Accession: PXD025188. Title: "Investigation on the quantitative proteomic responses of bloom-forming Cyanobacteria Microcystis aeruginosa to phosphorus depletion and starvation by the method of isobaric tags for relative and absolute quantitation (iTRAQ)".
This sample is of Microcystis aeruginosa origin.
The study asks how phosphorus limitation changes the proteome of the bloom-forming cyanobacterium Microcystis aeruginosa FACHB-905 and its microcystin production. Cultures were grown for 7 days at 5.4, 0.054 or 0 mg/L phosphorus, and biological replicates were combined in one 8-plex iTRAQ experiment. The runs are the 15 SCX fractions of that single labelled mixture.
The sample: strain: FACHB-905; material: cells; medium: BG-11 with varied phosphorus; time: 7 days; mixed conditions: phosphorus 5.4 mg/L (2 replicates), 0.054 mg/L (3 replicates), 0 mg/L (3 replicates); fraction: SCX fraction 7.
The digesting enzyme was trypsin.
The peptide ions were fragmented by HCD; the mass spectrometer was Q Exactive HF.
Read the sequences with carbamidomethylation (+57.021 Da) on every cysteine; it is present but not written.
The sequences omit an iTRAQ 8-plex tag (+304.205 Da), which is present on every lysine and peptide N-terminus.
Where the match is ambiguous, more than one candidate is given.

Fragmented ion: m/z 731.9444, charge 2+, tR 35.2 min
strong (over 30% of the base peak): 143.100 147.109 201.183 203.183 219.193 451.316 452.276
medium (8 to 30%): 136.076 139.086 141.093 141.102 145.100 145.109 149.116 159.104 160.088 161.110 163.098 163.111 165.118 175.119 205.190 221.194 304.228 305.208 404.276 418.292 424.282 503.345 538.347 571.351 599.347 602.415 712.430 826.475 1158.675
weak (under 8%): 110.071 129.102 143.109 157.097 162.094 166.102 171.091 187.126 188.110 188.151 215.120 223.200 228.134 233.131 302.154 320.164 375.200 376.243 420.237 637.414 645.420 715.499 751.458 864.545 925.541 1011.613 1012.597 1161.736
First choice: FFLNVSK (0.99)
Molecular formula: C56[13C]14H111N15[15N]2O16; Theoretical neutral mass: 1461.8805 Da; Mass error: -4.3 ppm; Explained intensity: 27%; Bonds covered: 6 of 6; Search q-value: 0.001; From protein: Polyphosphate kinase-2-related domain-containing protein (MAE_61320, B0JKA0); Taxon: Microcystis aeruginosa
Assignments: 451.316 [y1+] | 538.347 [y2+] | 637.414 [y3+] | 751.458 [y4+] | 864.545 [y5+] | 1011.613 [y6+] | 452.276 [b1+] | 599.347 [b2+] | 712.430 [b3+] | 826.475 [b4+] | 925.541 [b5+] | 424.282 [a1+] | 571.351 [a2+] | 375.200 [internal-FLN] | 305.208 [intact tag]